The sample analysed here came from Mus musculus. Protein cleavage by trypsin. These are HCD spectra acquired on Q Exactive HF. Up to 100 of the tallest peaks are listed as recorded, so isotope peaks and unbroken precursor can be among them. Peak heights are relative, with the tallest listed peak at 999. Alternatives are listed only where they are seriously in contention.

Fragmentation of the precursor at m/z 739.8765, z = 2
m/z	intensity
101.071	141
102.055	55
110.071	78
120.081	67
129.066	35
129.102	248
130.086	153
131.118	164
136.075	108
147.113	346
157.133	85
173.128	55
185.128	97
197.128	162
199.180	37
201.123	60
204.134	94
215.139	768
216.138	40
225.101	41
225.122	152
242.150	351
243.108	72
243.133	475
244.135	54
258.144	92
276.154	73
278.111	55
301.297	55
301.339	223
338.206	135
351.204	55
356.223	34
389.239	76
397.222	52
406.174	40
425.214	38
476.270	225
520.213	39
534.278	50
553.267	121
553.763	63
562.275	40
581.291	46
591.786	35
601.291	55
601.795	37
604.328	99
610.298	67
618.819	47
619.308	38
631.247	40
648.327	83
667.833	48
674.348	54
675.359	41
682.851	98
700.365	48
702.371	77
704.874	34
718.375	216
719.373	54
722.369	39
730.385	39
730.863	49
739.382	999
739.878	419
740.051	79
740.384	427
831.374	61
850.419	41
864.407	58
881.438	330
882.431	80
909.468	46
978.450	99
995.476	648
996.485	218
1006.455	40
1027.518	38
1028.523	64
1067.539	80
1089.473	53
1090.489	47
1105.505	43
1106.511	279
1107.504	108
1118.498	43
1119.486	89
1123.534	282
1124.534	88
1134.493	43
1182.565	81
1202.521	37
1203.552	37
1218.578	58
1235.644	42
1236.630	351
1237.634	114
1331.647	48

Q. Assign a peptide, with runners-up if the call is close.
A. EILQNYNQSLEK (confidence 99%)

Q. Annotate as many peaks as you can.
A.
| m/z | ion |
|---|---|
| 101.071 | Imm-Q |
| 102.055 | a1 |
| 129.102 | y1-H2O |
| 130.086 | y1-NH3 |
| 136.075 | Imm-Y |
| 147.113 | y1 |
| 173.128 | internal SL-CO |
| 201.123 | internal SL |
| 215.139 | a2 |
| 225.122 | b2-H2O |
| 242.150 | internal LQ |
| 243.108 | internal QN |
| 243.133 | b2 |
| 244.135 | b2 M+1 |
| 258.144 | y2-H2O |
| 276.154 | y2 |
| 278.111 | internal NY |
| 338.206 | b3-H2O |
| 356.223 | b3 |
| 389.239 | y3 |
| 406.174 | internal QNY |
| 476.270 | y4 |
| 520.213 | internal QNYN |
| 553.267 | y9-H2O²⁺ |
| 562.275 | y9²⁺ |
| 581.291 | b5-NH3 |
| 604.328 | y5 |
| 610.298 | y10-NH3²⁺ |
| 618.819 | y10²⁺ |
| 700.365 | y6-H2O |
| 718.375 | y6 |
| 719.373 | y6 M+1 |
| 730.863 | parent-H2O²⁺ |
| 739.878 | parent²⁺ |
| 740.384 | parent²⁺ M+1 |
| 864.407 | y7-NH3 |
| 881.438 | y7 |
| 978.450 | y8-NH3 |
| 995.476 | y8 |
| 996.485 | y8 M+1 |
| 1105.505 | y9-H2O |
| 1106.511 | y9-NH3 |
| 1123.534 | y9 |
| 1124.534 | y9 M+1 |
| 1236.630 | y10 |
| 1237.634 | y10 M+1 |